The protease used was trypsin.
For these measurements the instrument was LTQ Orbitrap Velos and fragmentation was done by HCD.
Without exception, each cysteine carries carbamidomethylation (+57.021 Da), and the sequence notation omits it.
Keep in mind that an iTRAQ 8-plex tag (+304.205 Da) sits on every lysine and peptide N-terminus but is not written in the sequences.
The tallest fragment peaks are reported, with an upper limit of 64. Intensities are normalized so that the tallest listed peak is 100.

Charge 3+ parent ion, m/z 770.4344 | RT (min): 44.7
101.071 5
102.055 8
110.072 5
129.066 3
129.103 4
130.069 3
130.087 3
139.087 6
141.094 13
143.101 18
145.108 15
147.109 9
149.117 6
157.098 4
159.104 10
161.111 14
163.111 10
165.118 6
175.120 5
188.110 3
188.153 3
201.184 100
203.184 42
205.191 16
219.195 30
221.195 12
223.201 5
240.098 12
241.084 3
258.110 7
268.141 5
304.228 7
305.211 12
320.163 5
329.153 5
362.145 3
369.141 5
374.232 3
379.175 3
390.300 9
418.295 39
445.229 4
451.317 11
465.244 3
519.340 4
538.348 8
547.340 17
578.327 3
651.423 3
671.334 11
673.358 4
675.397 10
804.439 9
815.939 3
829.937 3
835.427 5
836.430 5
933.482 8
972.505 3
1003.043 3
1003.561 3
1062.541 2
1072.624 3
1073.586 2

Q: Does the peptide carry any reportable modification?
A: No modification to report.

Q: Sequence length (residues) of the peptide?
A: Residues: 14.

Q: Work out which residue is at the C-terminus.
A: K (lysine).

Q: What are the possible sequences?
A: LEQEEQQRLAELSK
Match probability: 0.99

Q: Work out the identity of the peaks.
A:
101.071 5 imm. Q
102.055 8 imm. E
110.072 5 ?
129.066 3 ?
129.103 4 ?
130.069 3 ?
130.087 3 ?
139.087 6 ?
141.094 13 ?
143.101 18 ?
145.108 15 ?
147.109 9 ?
149.117 6 ?
157.098 4 ?
159.104 10 ?
161.111 14 ?
163.111 10 ?
165.118 6 ?
175.120 5 ?
188.110 3 ?
188.153 3 ?
201.184 100 ?
203.184 42 ?
205.191 16 ?
219.195 30 ?
221.195 12 ?
223.201 5 ?
240.098 12 ?
241.084 3 ?
258.110 7 ?
268.141 5 ?
304.228 7 ?
305.211 12 intact tag
320.163 5 ?
329.153 5 ?
362.145 3 ?
369.141 5 ?
374.232 3 ?
379.175 3 ?
390.300 9 a1
418.295 39 b1
445.229 4 ?
451.317 11 y1
465.244 3 ?
519.340 4 a2
538.348 8 y2
547.340 17 b2
578.327 3 ?
651.423 3 ?
671.334 11 ?
673.358 4 b8++
675.397 10 b3
804.439 9 b4
815.939 3 ?
829.937 3 b11++
835.427 5 ?
836.430 5 ?
933.482 8 b5
972.505 3 ?
1003.043 3 ?
1003.561 3 ?
1062.541 2 ?
1072.624 3 ?
1073.586 2 ?

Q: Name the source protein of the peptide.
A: Mitochondrial import inner membrane translocase subunit TIM50 (Timm50, D3ZJX5, Rattus norvegicus), residues 319 to 332 (shared; other genes: 1).

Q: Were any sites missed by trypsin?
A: Cleavage was missed after R8, for a total of 1.

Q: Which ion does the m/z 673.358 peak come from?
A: The ion at m/z 673.358 is b8++, corresponding to the first 8 residues (LEQEEQQR), charge 2+.

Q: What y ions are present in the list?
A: y1 and y2.